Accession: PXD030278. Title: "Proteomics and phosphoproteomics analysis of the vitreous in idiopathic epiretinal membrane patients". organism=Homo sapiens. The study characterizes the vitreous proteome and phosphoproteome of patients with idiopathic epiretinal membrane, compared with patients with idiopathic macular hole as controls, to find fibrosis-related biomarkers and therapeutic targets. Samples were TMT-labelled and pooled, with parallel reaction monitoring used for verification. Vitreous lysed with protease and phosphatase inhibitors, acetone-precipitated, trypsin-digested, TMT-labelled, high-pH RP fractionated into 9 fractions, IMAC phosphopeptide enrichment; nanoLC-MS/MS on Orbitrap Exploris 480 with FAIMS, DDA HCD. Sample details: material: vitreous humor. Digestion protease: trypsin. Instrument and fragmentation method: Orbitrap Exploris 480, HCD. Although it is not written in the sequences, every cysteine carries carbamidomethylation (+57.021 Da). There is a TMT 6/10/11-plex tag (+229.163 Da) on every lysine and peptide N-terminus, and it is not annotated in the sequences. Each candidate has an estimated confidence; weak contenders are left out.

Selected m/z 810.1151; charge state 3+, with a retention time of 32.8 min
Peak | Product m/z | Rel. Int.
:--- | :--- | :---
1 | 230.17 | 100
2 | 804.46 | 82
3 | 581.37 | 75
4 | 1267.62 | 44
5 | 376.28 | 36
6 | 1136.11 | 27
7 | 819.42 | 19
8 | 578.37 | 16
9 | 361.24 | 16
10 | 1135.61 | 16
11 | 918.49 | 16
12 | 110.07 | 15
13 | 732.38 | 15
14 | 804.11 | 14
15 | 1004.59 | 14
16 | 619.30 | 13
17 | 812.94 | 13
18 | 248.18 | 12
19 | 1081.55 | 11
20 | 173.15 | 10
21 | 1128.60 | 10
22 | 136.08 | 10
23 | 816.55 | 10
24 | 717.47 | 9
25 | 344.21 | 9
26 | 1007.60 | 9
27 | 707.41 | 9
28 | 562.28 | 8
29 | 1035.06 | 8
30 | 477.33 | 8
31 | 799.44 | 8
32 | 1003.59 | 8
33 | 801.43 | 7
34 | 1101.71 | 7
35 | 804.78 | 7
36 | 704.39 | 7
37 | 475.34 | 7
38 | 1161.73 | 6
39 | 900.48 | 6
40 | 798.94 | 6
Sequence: NW(+31.99)GLSVYADKPETTK
Probability correct: 0.90
Elemental formula: C101[13C]12H177N22[15N]3O33 | Theoretical neutral mass: 2427.3254 Da | Mass error: -0.8 ppm | Share of listed intensity explained: 71% | Backbone bonds with an ion: 13 of 14 | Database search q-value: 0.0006 | Taxon: Homo sapiens | Neutral mass: 2427.323 Da | Order not fixed by the main ion series: A8-D9
Identified fragments: 230.17 -> cleaved tag, 804.46 -> y5, 581.37 -> y6 2+, 1267.62 -> b9, 376.28 -> y1, 819.42 -> b5, 578.37 -> y3, 918.49 -> b6, 732.38 -> b4, 804.11 -> prec-H2O 3+, 619.30 -> b3, 812.94 -> b10 2+, 1081.55 -> b7, 136.08 -> imm Y, 344.21 -> b1, 707.41 -> y4, 562.28 -> b2, 477.33 -> y2, 704.39 -> a4, 1161.73 -> y6, 900.48 -> b6-H2O